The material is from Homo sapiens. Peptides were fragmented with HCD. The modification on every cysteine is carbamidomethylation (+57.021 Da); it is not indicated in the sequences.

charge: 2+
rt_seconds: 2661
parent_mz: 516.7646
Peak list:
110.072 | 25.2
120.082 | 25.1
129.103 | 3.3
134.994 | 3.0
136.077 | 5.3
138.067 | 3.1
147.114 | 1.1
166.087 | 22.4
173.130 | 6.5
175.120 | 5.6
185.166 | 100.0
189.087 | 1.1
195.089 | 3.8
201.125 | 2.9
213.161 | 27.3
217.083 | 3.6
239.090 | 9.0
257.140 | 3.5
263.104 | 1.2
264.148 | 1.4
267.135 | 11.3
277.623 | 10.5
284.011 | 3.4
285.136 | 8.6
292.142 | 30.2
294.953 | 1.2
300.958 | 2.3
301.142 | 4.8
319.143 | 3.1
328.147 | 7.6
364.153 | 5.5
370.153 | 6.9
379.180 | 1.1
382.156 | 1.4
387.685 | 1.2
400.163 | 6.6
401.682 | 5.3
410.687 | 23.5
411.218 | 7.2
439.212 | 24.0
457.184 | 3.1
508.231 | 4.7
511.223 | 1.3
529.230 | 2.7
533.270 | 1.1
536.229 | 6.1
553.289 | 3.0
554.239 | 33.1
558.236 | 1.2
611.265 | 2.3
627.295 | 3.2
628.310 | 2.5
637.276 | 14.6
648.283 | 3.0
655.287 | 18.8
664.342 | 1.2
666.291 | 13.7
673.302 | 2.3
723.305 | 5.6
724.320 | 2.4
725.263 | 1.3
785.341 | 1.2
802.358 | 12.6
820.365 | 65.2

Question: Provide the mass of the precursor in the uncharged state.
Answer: 1031.515 Da, the result of (m/z minus 1.00728) times 2.

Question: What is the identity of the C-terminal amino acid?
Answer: F = phenylalanine.

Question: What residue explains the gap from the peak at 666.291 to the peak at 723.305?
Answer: The step is 57.014; glycine (G) has residue mass 57.021 and matches it.

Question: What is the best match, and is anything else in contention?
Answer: VLPGHFN[+0.9840]TF (confident, 99%)

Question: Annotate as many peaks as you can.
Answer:
imm. H 110.072
imm. F 120.082
y1 166.087
a2 185.166
int N[+0.9840]T-CO 189.087
int GH 195.089
b2 213.161
int N[+0.9840]T 217.083
int HF-CO 257.140
int FN[+0.9840] 263.104
y2 267.135
int HF 285.136
int PGH 292.142
y3-H2O 364.153
int HFN[+0.9840] 400.163
y7-H2O++ 401.682
y7++ 410.687
int PGHF 439.212
int GHFN[+0.9840] 457.184
y4-H2O 511.223
y4 529.230
int PGHFN[+0.9840] 554.239
y5-H2O 648.283
int PGHFN[+0.9840]T 655.287
y5 666.291
y6 723.305
y7-H2O 802.358
y7 820.365

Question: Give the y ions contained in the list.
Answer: y1, y2, y4, y5, y6 and y7.

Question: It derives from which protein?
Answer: Acyl-coenzyme A thioesterase MBLAC2 (MBLAC2, Q68D91), residues 227 to 235.

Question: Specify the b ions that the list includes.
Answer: b2.

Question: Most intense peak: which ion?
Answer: The annotation at m/z 185.166 is a2, which stands for the first 2 residues (VL), charge 1+, minus CO.